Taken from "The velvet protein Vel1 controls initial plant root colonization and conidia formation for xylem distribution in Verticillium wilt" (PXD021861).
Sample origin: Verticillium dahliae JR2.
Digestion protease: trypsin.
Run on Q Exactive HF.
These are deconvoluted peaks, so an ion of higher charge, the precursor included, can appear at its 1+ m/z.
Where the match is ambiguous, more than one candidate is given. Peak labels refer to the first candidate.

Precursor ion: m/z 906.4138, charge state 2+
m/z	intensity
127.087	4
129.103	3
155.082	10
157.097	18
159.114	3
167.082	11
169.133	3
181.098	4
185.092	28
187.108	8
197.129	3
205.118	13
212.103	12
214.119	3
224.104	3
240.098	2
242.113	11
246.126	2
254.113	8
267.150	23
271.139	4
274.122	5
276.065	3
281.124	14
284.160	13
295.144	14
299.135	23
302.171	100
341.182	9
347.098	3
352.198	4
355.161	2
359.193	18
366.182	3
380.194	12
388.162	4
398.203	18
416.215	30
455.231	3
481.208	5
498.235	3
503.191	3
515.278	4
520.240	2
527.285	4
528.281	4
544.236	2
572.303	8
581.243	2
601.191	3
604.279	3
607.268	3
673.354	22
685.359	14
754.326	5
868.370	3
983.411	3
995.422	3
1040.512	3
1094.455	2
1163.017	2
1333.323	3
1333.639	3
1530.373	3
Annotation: {"205.118": "y2", "302.171": "y3", "359.193": "y4", "416.215": "y5", "515.278": "y6", "572.303": "y7", "673.354": "y8", "295.144": "b2", "366.182": "b3", "481.208": "b4", "754.326": "b6", "868.370": "b7", "187.108": "y2-H2O", "284.160": "y3-H2O", "341.182": "y4-H2O", "398.203": "y5-H2O", "1040.512": "y12-H2O", "267.150": "a2", "127.087": "internal GP-CO", "129.103": "internal GV-CO", "155.082": "internal GP", "157.097": "internal GV", "167.082": "internal PS-H2O", "185.092": "internal PS", "212.103": "internal GGP", "214.119": "internal GVG", "224.104": "internal GPS-H2O", "242.113": "internal GPS", "246.126": "internal C(+57.02)L-CO", "271.139": "internal GVGG", "274.122": "internal C(+57.02)L", "276.065": "internal DC(+57.02)", "299.135": "internal GGPS", "388.162": "internal C(+57.02)LN", "503.191": "internal DC(+57.02)LN"}
Possible sequences:
  FFADC(+57.02)LNDGVTGVGGPSV	99%
PTMs: carbamidomethylation on C5
Molecular formula: C79H118N20O27S
Monoisotopic mass: 1810.8196 Da
Mass error: -3.6 ppm
Order taken from the database: C5-L6, D8-V10, S17-V18